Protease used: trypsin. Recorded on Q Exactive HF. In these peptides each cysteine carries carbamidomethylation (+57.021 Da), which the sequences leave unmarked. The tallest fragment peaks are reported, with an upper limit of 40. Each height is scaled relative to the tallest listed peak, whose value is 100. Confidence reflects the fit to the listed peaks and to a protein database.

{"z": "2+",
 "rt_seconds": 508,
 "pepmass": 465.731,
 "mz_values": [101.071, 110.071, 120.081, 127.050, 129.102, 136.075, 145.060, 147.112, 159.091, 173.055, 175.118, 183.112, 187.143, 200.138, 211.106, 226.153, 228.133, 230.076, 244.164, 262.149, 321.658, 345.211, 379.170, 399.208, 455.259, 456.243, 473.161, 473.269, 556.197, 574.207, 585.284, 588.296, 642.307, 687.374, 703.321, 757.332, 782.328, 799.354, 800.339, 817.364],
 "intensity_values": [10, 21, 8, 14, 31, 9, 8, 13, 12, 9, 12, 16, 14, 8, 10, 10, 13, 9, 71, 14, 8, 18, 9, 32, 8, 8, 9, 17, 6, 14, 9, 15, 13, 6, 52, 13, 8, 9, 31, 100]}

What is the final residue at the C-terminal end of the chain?
Lysine [K].

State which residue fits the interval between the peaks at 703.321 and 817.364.
It works out to 114.043, which fits asparagine (N) (residue mass 114.043).

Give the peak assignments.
{"y1": 147.112, "y2": 244.164, "y3": 345.211, "y4": 473.269, "y5": 588.296, "y6": 703.321, "y7": 817.364, "b2": 228.133, "y1-H2O": 129.102, "y2-H2O": 226.153, "y4-H2O": 455.259, "y4-NH3": 456.243, "y7-H2O": 799.354, "y7-NH3": 800.339, "b2-NH3": 211.106, "a2": 200.138, "internal ND": 230.076, "internal NDDQ": 473.161, "immonium Q": 101.071}

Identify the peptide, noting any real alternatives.
1) INDDQTPK - 99%

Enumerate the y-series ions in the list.
y1, y2, y3, y4, y5, y6 and y7.